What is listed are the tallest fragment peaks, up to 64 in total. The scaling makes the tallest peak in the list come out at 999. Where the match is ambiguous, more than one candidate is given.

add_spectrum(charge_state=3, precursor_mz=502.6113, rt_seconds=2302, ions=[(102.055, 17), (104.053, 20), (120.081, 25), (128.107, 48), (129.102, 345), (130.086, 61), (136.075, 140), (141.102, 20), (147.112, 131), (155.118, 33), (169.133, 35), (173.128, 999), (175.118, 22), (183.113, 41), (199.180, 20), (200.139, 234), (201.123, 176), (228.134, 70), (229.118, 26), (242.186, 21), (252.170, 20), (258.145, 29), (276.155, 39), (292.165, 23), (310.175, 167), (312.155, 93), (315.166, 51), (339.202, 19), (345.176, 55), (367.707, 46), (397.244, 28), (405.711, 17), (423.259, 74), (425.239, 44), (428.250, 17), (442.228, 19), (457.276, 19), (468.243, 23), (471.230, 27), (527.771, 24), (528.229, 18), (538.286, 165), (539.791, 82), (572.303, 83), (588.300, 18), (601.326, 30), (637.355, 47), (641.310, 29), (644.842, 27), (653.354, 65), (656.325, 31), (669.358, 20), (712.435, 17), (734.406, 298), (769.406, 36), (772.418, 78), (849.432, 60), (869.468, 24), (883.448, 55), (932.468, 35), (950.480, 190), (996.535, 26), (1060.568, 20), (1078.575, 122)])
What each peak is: y1 +K 147.112, y2 +Y 310.175, y3 +I 423.259, y4 +D 538.286, y5 +V 637.355, y6 +P 734.406, y6++ 367.707, y7 +D 849.432, y8 +T 950.480, y9 +K 1078.575, y9++ 539.791, y11++ +NI 653.354, b2 +SL 201.123, b3 +N 315.166, b4 +I 428.250, b7 +KTD 772.418, b8 +P 869.468, y1-H2O 129.102, y1-NH3 130.086, y2-H2O 292.165, y8-H2O 932.468, y9-H2O 1060.568, y11-NH3++ 644.842, b2-H2O 183.113, a2 173.128, int LN-CO 200.139, int LN 228.134, int DI 229.118, int IK 242.186, int DPV 312.155, int KTD 345.176, int PVDI 425.239, int KTDP 442.228, int NIKT 457.276, int PVDIY 588.300, immonium Y 136.075
Putative IDs:
- SLNIKTDPVDIYK [99%]
Elemental formula: C68H112N16O22
Explained intensity: 83%
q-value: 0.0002
Source protein: Ras GTPase-activating-like protein IQGAP1 (IQGAP1, P46940)
Location: 1084-1096
Order not shown by the fragments: S1-L2

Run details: The analysed material came from Homo sapiens. Conditions of this sample: material: right atrium biopsy; clinical group: mitral valve regurgitation; fraction: 3. Enzyme: trypsin. Spectra were acquired by HCD fragmentation; the instrument was Q Exactive.